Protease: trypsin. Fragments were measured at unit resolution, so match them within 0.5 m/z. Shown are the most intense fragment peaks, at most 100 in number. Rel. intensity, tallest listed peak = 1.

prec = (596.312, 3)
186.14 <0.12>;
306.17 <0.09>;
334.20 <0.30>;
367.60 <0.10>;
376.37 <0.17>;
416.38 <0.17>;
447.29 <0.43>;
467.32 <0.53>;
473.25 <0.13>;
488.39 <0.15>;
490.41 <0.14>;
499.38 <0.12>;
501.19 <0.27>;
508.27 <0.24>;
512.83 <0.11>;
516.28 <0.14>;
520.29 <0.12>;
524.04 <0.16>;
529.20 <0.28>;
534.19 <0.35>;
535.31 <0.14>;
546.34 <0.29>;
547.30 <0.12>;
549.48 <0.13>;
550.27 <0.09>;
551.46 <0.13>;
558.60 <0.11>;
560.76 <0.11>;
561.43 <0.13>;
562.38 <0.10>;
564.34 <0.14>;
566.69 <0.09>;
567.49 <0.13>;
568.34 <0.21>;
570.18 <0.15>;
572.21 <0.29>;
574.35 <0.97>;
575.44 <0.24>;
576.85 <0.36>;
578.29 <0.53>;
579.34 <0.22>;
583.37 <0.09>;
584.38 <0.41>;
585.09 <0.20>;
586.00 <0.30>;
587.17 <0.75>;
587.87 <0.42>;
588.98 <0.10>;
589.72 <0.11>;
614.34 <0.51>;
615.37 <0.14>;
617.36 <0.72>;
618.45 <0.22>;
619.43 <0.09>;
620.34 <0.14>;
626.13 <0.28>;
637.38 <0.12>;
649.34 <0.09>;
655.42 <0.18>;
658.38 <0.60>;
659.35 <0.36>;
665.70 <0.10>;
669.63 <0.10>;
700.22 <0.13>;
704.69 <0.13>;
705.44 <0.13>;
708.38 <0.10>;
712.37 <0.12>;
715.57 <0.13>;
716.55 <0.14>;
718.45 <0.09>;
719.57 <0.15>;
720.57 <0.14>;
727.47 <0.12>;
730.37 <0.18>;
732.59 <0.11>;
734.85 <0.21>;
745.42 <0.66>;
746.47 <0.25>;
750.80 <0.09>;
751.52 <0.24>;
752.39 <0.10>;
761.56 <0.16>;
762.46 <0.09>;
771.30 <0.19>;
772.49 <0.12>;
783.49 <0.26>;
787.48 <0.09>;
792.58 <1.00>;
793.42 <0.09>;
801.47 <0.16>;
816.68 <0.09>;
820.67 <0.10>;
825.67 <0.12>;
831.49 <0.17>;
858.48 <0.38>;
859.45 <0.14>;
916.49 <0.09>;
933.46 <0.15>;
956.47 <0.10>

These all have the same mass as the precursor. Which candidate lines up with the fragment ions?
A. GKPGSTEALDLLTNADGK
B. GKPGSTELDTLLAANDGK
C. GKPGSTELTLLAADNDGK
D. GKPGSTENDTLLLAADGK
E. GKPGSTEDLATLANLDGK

Result: E, GKPGSTEDLATLANLDGK.

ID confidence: almost certain, 99%
Marked peaks: y5 = 546.34 | y6 = 617.36 | y7 = 730.37 | y8 = 831.49 | y10(2+) = 508.27 | y16(2+) = 801.47 | b10 = 956.47 | b12(2+) = 586.00 | b15(2+) = 734.85 | b16(2+) = 792.58 | b2 or y2-18 = 186.14 | y5 13C = 547.30 | y6 13C = 618.45